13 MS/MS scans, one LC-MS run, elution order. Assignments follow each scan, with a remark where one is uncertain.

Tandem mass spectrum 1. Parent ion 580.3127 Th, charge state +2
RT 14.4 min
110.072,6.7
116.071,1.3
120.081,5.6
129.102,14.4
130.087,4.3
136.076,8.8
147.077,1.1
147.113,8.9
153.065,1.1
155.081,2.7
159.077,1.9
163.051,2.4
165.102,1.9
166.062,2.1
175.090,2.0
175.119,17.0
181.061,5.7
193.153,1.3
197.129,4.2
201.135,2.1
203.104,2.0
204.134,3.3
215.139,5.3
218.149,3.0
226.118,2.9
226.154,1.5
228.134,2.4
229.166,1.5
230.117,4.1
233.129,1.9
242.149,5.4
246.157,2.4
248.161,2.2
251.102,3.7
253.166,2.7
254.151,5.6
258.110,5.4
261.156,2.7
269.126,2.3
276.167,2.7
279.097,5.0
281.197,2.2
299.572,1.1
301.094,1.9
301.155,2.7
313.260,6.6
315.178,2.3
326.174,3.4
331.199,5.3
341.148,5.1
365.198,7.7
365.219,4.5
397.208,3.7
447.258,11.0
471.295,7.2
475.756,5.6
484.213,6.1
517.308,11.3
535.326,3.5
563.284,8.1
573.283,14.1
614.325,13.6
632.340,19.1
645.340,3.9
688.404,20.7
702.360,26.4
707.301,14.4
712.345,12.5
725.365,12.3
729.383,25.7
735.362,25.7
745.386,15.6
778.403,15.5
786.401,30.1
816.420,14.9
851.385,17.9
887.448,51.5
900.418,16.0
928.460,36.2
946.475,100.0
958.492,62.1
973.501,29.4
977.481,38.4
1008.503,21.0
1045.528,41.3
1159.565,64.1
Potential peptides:
1. LSATGPDQLTR as its M+1 isotope, probability 0.99
Interpreted peaks: 175.12 is y1 +R | 276.17 is y2 +T | 517.31 is y4 +QL | 632.34 is y5 +D | 729.38 is y6 +P | 365.20 is y6^2+ | 786.40 is y7 +G | 887.45 is y8 +T | 958.49 is y9 +A | 1045.53 is y10 +S | 614.33 is y5-H2O | 254.15 is b3-H2O | 341.15 is PDQ internal

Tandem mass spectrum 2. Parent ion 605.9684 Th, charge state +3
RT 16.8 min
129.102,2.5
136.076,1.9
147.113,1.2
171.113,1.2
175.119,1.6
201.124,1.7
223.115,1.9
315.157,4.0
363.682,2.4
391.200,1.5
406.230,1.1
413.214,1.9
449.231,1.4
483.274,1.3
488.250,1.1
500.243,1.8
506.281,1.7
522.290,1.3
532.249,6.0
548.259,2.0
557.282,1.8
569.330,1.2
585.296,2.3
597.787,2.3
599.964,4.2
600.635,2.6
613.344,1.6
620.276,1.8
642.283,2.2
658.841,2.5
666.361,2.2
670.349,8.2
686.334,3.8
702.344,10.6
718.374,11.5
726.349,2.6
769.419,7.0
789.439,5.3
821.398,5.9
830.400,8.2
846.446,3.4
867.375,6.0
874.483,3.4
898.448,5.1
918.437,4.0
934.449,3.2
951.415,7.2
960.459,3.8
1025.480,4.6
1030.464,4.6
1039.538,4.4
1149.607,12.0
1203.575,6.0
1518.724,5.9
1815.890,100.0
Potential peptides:
1. [+27.9949]-RLDSIGVENTEENRR, probability 0.50
Interpreted peaks: 175.12 is y1 +R | 918.44 is y7 | 1203.58 is y10 +GVE | 658.84 is y11^2+ +I | 702.34 is y12^2+ +S | 1518.72 is y13 +D | 413.21 is b3 +[+27.9949]-RLD | 500.24 is b4 +S | 670.35 is b6 +IG | 769.42 is b7 +V | 898.45 is b8 +E | 557.28 is b10^2+ +NT | 686.33 is b12^2+ +EE | 821.40 is b14^2+ +NR | 1030.46 is y8-NH3 | 599.96 is precursor-H2O^3+ | 1815.89 is precursor

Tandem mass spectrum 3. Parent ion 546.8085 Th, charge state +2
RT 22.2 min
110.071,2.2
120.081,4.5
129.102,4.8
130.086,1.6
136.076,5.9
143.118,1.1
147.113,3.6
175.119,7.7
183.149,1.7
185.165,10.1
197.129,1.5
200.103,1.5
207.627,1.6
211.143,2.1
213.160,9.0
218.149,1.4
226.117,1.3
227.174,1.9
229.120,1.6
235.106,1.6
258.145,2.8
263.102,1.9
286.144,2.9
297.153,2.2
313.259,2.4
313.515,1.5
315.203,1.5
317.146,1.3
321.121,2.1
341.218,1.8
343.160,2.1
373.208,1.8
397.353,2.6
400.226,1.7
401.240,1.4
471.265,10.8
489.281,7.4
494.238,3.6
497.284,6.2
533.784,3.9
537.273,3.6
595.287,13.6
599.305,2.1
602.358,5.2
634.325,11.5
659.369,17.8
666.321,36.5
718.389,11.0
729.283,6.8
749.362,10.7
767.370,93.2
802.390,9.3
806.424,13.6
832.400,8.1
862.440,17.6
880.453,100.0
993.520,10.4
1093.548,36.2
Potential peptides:
1. VLLTATGVM[+31.9898]R, probability 0.90
Interpreted peaks: 175.12 is y1 +R | 494.24 is y4 +GVM[+31.9898] | 595.29 is y5 +T | 666.32 is y6 +A | 767.37 is y7 +T | 880.45 is y8 +L | 213.16 is b2 +VL | 321.12 is y2-NH3 | 749.36 is y7-H2O | 862.44 is y8-H2O | 185.17 is a2 | 227.17 is LL internal | 258.15 is TGV internal

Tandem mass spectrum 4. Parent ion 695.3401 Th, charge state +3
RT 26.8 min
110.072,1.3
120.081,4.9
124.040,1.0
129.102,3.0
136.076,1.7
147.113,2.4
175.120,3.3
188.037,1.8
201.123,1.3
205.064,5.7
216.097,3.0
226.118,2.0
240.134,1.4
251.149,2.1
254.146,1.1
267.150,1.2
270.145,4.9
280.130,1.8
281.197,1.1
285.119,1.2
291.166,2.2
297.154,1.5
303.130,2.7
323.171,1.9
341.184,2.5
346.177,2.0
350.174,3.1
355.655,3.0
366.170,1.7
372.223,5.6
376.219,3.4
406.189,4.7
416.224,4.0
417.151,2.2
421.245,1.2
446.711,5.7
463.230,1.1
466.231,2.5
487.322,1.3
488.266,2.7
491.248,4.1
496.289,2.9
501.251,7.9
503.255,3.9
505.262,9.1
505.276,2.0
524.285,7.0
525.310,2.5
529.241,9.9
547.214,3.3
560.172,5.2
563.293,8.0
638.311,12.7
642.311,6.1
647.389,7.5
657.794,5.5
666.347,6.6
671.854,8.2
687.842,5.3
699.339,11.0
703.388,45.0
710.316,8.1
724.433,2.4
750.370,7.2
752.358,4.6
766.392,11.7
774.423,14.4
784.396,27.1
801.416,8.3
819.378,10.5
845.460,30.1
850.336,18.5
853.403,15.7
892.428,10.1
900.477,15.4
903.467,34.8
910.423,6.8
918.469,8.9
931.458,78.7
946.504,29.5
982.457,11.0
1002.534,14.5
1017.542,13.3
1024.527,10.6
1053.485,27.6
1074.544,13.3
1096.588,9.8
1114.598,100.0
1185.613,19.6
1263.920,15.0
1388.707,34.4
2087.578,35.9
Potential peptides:
1. AVRPTGDSFVAETNFDGTAK as its M+1 isotope, probability 0.99
Interpreted peaks: 147.11 is y1 +K | 376.22 is y4 +GTA | 491.25 is y5 +D | 638.31 is y6 +F | 752.36 is y7 +N | 853.40 is y8 +T | 982.46 is y9 +E | 1053.49 is y10 +A | 525.31 is b5 | 784.40 is b8 +GDS | 931.46 is b9 +F | 466.23 is b9^2+ | 129.10 is y1-H2O | 201.12 is y2-NH3 | 766.39 is b8-H2O | 903.47 is a9 | 120.08 is Imm-F

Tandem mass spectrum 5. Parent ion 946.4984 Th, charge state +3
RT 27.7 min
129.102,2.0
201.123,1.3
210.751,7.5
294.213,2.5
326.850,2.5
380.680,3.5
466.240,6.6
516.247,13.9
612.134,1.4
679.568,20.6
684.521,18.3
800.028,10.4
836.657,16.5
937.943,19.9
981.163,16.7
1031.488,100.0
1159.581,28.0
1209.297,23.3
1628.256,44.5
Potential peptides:
1. VTATIN[+0.9840]GKPTPQAADIVKPPNAADYQR, probability 0.55
Interpreted peaks: 466.24 is y3 +YQR | 1031.49 is y9 | 516.25 is y9^2+ | 1159.58 is y10 +K | 201.12 is b2 +VT

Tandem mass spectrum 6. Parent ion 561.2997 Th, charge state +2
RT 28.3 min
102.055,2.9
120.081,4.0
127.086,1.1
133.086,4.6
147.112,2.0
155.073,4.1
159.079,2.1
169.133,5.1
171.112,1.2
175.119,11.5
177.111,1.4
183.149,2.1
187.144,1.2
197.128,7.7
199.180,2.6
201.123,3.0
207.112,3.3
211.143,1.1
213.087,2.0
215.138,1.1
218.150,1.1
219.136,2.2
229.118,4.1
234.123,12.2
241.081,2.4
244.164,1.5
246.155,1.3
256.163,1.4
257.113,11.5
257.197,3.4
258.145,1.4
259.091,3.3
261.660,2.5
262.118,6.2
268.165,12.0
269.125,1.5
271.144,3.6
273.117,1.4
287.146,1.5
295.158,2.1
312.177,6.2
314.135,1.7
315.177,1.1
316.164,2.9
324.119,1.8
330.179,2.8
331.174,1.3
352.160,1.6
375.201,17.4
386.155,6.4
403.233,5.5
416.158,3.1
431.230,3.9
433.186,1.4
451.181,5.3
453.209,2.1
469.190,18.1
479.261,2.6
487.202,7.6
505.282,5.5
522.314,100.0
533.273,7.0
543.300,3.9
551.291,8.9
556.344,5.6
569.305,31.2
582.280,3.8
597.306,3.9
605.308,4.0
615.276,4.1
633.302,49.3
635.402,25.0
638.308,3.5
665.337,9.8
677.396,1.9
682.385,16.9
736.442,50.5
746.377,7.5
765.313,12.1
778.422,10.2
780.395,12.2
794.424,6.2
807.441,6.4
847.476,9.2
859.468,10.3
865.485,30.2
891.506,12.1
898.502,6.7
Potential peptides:
1. [+27.9949]-VEETLPIHR, probability 0.90
Interpreted peaks: 175.12 is y1 +R | 312.18 is y2 +H | 522.31 is y4 +PI | 261.66 is y4^2+ | 635.40 is y5 +L | 736.44 is y6 +T | 865.49 is y7 +E | 257.11 is b2 +[+27.9949]-VE | 386.16 is b3 +E | 487.20 is b4 +T | 505.28 is y4-NH3 | 847.48 is y7-H2O | 469.19 is b4-H2O | 582.28 is b5-H2O | 229.12 is a2 | 183.15 is LP-CO internal | 187.14 is TL-CO internal | 197.13 is TL-H2O internal | 211.14 is LP internal | 215.14 is TL internal | 241.08 is EE-H2O internal | 259.09 is EE internal | 102.06 is Imm-E

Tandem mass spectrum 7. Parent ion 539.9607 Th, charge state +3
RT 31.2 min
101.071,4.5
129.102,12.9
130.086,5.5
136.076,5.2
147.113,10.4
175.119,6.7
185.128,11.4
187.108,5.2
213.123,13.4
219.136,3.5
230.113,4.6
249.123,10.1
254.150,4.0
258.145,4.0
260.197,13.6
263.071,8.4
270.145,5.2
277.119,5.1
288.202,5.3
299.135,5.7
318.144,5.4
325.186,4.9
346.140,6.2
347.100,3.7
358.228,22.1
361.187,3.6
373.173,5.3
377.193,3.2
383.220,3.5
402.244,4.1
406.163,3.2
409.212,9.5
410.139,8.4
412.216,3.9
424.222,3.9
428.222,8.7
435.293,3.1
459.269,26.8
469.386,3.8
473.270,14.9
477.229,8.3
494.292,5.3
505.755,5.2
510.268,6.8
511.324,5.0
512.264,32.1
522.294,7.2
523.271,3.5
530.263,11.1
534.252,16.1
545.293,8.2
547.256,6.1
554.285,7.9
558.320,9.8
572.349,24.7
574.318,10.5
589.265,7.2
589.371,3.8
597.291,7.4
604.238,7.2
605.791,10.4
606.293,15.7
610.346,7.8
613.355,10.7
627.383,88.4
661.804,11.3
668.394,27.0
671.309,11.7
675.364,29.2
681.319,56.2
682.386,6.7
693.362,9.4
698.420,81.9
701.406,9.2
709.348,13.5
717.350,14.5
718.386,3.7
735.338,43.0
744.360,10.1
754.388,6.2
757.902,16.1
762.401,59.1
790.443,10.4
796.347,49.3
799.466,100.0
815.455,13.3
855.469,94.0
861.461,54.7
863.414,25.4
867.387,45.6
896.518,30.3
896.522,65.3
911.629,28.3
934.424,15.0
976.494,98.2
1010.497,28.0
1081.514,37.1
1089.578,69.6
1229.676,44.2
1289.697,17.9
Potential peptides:
1. VSAASLLDVSTTTD[-18.0106]KK, probability 0.70
2. VSAASLLDVSTTT[-18.0106]DKK, probability 0.15
Interpreted peaks, assuming the first: 147.11 is y1 +K | 473.27 is y4 +TD[-18.0106]K | 574.32 is y5 +T | 675.36 is y6 +T | 762.40 is y7 +S | 861.46 is y8 +V | 976.49 is y9 +D | 1089.58 is y10 +L | 545.29 is y10^2+ | 1289.70 is y12 +SL | 187.11 is b2 +VS | 258.15 is b3 +A | 129.10 is y1-H2O | 130.09 is y1-NH3 | 230.11 is SAA internal

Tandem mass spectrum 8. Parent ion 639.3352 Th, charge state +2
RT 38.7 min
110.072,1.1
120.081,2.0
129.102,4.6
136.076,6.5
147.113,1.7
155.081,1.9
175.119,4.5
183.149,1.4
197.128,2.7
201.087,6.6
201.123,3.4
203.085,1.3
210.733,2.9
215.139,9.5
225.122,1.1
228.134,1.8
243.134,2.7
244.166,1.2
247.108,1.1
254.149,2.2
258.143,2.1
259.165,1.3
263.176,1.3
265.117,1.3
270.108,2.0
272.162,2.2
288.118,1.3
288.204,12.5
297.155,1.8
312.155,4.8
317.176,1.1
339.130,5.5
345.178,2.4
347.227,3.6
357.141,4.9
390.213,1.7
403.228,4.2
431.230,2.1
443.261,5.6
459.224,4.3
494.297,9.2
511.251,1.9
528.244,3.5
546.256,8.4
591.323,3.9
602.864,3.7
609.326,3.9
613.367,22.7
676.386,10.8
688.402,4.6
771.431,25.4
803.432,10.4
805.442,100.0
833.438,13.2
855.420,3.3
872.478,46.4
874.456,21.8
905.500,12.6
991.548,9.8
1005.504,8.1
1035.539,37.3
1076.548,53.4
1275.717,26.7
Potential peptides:
1. TVAMADDVLSVR as its M+1 isotope, probability 0.90
2. EIYTGTPIDLR, probability 0.05
Interpreted peaks, assuming the first: 175.12 is y1 +R | 688.40 is y6 | 803.43 is y7 +D | 874.46 is y8 +A | 1005.50 is y9 +M | 1076.55 is y10 +A | 201.12 is b2 +TV | 272.16 is b3 +A | 254.15 is b3-H2O | 244.17 is a3

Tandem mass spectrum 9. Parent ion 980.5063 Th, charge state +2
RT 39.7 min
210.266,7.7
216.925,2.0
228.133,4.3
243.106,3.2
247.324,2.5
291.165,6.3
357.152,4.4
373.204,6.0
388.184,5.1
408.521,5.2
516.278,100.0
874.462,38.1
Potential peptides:
1. LNQGELSTELGSTIPQSGK as its M+1 isotope, probability 0.60
Interpreted peaks: 291.17 is y3 +SGK | 516.28 is y5 +PQ | 874.46 is y9 | 228.13 is b2 +LN

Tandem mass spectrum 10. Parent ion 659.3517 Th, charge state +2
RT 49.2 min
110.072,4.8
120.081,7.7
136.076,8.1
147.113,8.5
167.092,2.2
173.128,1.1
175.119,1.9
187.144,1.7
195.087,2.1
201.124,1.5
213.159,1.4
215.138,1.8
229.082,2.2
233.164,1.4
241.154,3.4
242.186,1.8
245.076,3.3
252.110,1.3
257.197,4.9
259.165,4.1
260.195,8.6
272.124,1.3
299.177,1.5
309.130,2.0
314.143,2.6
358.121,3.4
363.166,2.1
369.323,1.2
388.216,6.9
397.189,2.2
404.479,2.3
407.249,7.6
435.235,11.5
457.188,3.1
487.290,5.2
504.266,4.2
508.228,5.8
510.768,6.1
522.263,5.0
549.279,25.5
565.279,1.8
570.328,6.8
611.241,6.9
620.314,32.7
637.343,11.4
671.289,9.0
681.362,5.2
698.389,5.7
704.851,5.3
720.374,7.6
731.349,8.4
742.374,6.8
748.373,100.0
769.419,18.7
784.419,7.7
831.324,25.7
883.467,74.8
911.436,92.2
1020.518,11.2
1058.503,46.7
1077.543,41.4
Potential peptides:
1. [+27.9949]-IVGHNAQYFLK, probability 0.90
Interpreted peaks: 147.11 is y1 +K | 260.20 is y2 +L | 570.33 is y4 +YF | 698.39 is y5 +Q | 769.42 is y6 +A | 883.47 is y7 +N | 1020.52 is y8 +H | 510.77 is y8^2+ | 1077.54 is y9 +G | 241.15 is b2 +[+27.9949]-IV | 435.24 is b4 +GH | 549.28 is b5 +N | 620.31 is b6 +A | 748.37 is b7 +Q | 911.44 is b8 +Y | 1058.50 is b9 +F | 242.19 is y2-H2O | 681.36 is y5-NH3 | 731.35 is b7-NH3 | 213.16 is a2 | 720.37 is a7 | 167.09 is GH-CO internal | 195.09 is GH internal | 252.11 is HN internal | 309.13 is GHN internal | 314.14 is NAQ internal | 363.17 is AQY internal | 110.07 is Imm-H | 120.08 is Imm-F | 136.08 is Imm-Y

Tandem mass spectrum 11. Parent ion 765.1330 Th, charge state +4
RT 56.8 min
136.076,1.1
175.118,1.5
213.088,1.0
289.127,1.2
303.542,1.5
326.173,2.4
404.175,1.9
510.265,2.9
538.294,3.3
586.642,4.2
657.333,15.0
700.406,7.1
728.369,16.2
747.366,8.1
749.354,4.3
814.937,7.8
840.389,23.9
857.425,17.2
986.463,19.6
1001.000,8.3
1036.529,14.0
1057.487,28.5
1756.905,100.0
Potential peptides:
1. TPARPQPAGN[+0.9840]GRPAVVGEPFAEEAFAYTR, probability 0.85
Interpreted peaks: 175.12 is y1 +R | 510.27 is y4 +AYT | 657.33 is y5 +F | 728.37 is y6 +A | 857.43 is y7 +E | 986.46 is y8 +E | 1057.49 is y9 +A | 1756.91 is b18 | 1001.00 is b20^2+ +PF | 1036.53 is b21^2+ +A | 840.39 is y7-NH3 | 136.08 is Imm-Y

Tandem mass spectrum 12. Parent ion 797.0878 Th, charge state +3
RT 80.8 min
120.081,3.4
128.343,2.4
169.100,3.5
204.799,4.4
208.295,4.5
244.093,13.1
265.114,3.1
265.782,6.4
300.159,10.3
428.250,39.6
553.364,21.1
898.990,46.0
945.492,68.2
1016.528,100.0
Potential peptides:
1. AATLAASTLKGASNSVAEAGSQQVR as its M+1 isotope, probability 0.60
Interpreted peaks: 945.49 is y9 | 1016.53 is y21^2+ | 428.25 is b5

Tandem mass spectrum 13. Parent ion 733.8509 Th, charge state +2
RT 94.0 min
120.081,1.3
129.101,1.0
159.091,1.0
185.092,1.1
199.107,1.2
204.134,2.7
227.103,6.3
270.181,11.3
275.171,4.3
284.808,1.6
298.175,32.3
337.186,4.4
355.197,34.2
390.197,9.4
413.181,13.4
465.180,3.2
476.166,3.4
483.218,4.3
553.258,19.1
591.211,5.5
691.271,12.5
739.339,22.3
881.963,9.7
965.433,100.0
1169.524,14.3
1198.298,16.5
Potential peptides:
1. [+27.9949]-VGLGFPEWYDAGK, probability 0.85
Interpreted peaks: 204.13 is y2 +GK | 275.17 is y3 +A | 390.20 is y4 +D | 553.26 is y5 +Y | 739.34 is y6 +W | 965.43 is y8 +PE | 483.22 is y8^2+ | 1169.52 is y10 +GF | 185.09 is b2 +[+27.9949]-VG | 298.18 is b3 +L | 355.20 is b4 +G | 129.10 is y1-H2O | 337.19 is b4-H2O | 270.18 is a3 | 199.11 is PE-CO internal | 227.10 is PE internal | 413.18 is PEW internal | 691.27 is PEWYD internal | 120.08 is Imm-F | 159.09 is Imm-W

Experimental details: Sample from Chlamydomonas reinhardtii. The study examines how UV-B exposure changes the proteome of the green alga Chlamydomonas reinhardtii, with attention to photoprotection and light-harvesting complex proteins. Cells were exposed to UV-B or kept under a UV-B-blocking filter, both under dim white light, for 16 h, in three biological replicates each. Cells disrupted with glass beads; membrane-enriched pellet solubilized in SDS/Laemmli, stacked in NuPAGE gel, in-gel trypsin digestion; nanoLC-MS/MS on a C18 column with 120-min gradient, Q Exactive HF, label-free. Recorded for this sample: material: cells, membrane-enriched pellet; treatment: control (UV-B blocked); time: 16 h; medium: High Salt Medium. Protease used: trypsin. Data acquired on Q Exactive HF.